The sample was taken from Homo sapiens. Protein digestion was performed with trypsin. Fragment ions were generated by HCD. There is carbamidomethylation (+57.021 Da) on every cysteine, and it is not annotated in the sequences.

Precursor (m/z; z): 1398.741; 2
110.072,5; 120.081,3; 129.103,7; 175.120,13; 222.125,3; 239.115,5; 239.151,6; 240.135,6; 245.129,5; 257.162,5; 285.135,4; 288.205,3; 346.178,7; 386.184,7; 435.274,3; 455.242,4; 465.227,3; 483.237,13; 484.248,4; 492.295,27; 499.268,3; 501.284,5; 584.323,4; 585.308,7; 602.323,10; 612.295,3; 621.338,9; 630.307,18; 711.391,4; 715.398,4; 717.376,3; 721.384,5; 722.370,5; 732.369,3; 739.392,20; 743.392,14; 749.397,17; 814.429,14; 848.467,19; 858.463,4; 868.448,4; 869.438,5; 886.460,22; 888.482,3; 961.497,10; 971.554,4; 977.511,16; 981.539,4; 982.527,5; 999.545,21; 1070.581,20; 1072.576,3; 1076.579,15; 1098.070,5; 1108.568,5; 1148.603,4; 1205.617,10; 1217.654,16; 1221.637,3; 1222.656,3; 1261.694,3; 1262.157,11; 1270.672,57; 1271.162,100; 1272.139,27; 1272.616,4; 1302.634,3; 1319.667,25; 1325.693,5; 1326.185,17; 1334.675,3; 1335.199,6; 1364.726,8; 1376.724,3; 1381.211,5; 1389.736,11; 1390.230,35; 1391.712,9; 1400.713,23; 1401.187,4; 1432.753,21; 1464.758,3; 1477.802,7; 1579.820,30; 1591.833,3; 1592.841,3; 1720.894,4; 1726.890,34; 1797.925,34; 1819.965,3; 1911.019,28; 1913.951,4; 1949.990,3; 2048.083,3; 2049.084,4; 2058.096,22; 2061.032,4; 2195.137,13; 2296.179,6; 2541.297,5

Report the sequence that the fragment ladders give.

The uncharged mass of the precursor at m/z 1398.741 (2+) is 2795.467 Da.

y ladder as read from the C-terminus, with water plus a proton (19.018) as the base:
y1 175.120: +156.102 = R
y2 288.205: +113.085 = L/I
y3 435.274: +147.069 = F
y4 492.295: +57.021 = G
y5 621.338: +129.043 = E
y6 749.397: +128.059 = Q
y7 848.467: +99.070 = V
y8 977.511: +129.044 = E
y9 1076.579: +99.068 = V
y10 1205.617: +129.038 = E
y11 1319.667: +114.050 = N
y12 1432.753: +113.086 = L/I
y13 1579.820: +147.067 = F
y14 1726.890: +147.070 = F
y15 1797.925: +71.035 = A
y16 1911.019: +113.094 = L/I
y17 2058.096: +147.077 = F
y18 2195.137: +137.041 = H
y19 2296.179: +101.042 = T
The gap from the last y ion to the whole peptide (MH+) is 500.30, which corresponds to unidentified residues

Take a proton (1.007) as the start and read the b series from the N-terminus:
b2 257.162: +256.155 = a mass that would fit K + Q
b4 501.284: +244.122 = a mass that would fit F + P, or L/I + M
b6 739.392: +238.108 = a mass that would fit H + T
b7 886.460: +147.068 = F
b8 999.545: +113.085 = L/I
b9 1070.581: +71.036 = A
b10 1217.654: +147.073 = F
b11 1364.726: +147.072 = F
b12 1477.802: +113.076 = L/I
b14 1720.894: +243.092 = a mass that would fit D + Q, or E + N, or G + W
b15 1819.965: +99.071 = V
b17 2048.083: +228.118 = a mass that would fit D + L/I, or E + V

Sequence with mass gaps: [256.155][244.122]THFLAFFLNEVEVQEGFLR. L = Leu or Ile.

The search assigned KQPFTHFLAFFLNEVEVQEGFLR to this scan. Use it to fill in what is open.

The gap of 256.155 is KQ, calculated 256.154.
The gap of 244.122 is PF, calculated 244.121.
Calculated mass 2795.444 Da; observed 2795.467 Da.

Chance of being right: 99%
Peaks accounted for: Imm-H 110.072 | Imm-F 120.081 | y1 175.120 | int(TH) 239.115 | b2-H2O 239.151 | b2-NH3 240.135 | int(PF) 245.129 | b2 257.162 | int(HF) 285.135 | y2 288.205 | int(PFT) 346.178 | int(FTH) 386.184 | y3 435.274 | int(PFTH) 483.237 | y4 492.295 | int(THFL) 499.268 | b4 501.284 | b5-H2O 584.323 | b5-NH3 585.308 | y5 621.338 | int(PFTHF) 630.307 | b6-H2O 721.384 | b6-NH3 722.370 | y6-NH3 732.369 | b6 739.392 | int(PFTHFL) 743.392 | y6 749.397 | y7 848.467 | a7 858.463 | b7-H2O 868.448 | b7-NH3 869.438 | b7 886.460 | a8 971.554 | y8 977.511 | b8-H2O 981.539 | b8-NH3 982.527 | b8 999.545 | b9 1070.581 | y9 1076.579 | y18^2+ 1098.070 | y19^2+ 1148.603 | y10 1205.617 | b10 1217.654 | y11-NH3 1302.634 | y11 1319.667 | y22-H2O^2+ 1325.693 | y22-NH3^2+ 1326.185 | b11 1364.726 | parent-H2O^2+ 1389.736 | parent-NH3^2+ 1390.230 | y12 1432.753 | b12 1477.802 | y13 1579.820 | b14 1720.894 | y14 1726.890 | y15 1797.925 | b15 1819.965 | y16 1911.019 | b17 2048.083 | b17 iso1 2049.084 | y17 2058.096 | y18 2195.137 | y19 2296.179